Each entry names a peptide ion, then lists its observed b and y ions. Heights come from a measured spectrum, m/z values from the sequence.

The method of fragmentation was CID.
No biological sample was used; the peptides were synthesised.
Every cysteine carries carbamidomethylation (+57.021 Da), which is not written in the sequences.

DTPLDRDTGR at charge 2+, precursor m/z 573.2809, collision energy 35
BEGIN PEAKS
515.767;999 y9²⁺
333.188;222 y3
813.374;161 b7
302.662;132 y5²⁺
465.244;62 y8²⁺
698.347;62 b6
448.215;23 y4
604.316;21 y5
542.246;13 b5
175.119;11 y1
427.219;9 b4
971.443;7 b9
416.717;5 y7²⁺
232.140;4 y2
360.175;3 y6²⁺
914.421;2 b8
457.714;2 b8²⁺
719.343;2 y6
929.480;1 y8
217.082;1 b2
314.135;1 b3
832.427;1 y7
407.190;1 b7²⁺
349.677;1 b6²⁺
END PEAKS

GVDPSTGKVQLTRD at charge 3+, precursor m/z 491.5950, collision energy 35
BEGIN PEAKS
658.844;999 y12²⁺
601.330;661 y11²⁺
272.124;139 b3
458.764;68 y8²⁺
157.097;51 b2
552.804;47 y10²⁺
592.320;38 b12²⁺
509.288;28 y9²⁺
504.278;23 y4
557.257;19 b6
391.194;16 y3
670.370;16 b13²⁺
421.224;15 b9²⁺
369.177;13 b4
541.796;12 b11²⁺
456.209;11 b5
632.336;8 y5
366.206;7 y6²⁺
614.278;5 b7
841.441;5 b9
316.672;5 y5²⁺
430.253;4 y7²⁺
290.146;3 y2
742.373;3 b8
708.378;1 y13²⁺
731.405;1 y6
252.642;1 y4²⁺
969.500;1 b10
196.100;1 y3²⁺
916.521;1 y8
END PEAKS

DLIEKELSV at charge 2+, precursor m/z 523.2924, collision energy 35
BEGIN PEAKS
704.383;999 y6
817.467;753 y7
229.118;488 b2
841.467;437 b7
409.237;410 y7²⁺
342.202;329 b3
928.499;292 b8
205.118;222 y2
575.340;220 y5
471.245;140 b4
464.753;133 b8²⁺
728.383;52 b6
447.245;40 y4
318.202;28 y3
599.340;24 b5
421.237;16 b7²⁺
930.551;6 y8
300.174;3 b5²⁺
288.174;1 y5²⁺
END PEAKS